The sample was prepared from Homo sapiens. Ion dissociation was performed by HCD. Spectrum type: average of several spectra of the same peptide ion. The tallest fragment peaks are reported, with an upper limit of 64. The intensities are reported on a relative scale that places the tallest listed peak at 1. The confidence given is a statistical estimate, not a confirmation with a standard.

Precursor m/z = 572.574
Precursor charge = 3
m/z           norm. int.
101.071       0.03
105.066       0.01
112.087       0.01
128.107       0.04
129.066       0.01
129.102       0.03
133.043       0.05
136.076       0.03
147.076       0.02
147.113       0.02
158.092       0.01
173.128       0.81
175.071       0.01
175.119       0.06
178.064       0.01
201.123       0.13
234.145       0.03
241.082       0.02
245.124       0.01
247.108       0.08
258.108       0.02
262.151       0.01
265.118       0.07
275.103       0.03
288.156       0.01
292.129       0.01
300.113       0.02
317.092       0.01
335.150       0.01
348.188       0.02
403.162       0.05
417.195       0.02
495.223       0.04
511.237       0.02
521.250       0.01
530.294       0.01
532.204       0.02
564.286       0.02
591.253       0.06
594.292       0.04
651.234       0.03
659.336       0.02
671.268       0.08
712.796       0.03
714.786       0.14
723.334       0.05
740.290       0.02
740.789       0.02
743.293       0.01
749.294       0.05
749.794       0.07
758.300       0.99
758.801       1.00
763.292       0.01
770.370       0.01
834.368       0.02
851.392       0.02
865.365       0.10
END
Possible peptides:
  SISSC(cam)C(cam)RPSC(cam)C(cam)VSR, 99%
Modified residues: carbamidomethylation on C5, carbamidomethylation on C6, carbamidomethylation on C10 and carbamidomethylation on C11
Formula: C63H110N24O24S4
Share of listed intensity explained: 79%
Taxon: Homo sapiens
Fragment ions: 758.801 (y12++ isotope) | 758.300 (y12++) | 173.128 (a2) | 714.786 (y11++) | 201.123 (b2) | 865.365 (y7) | 671.268 (y10++) | 749.794 (y12-NH3++) | 591.253 (y9++) | 175.119 (y1) | 749.294 (y12-H2O++) | 133.043 (imm(C(cam))) | 511.237 (y8++) | 147.076 (internal SS-CO) | 262.151 (y2) | 288.156 (b3) | 245.124 (y2-NH3) | 175.071 (internal SS) | 521.250 (y4) | 158.092 (y1-NH3) | 112.087 (imm(R-NH3))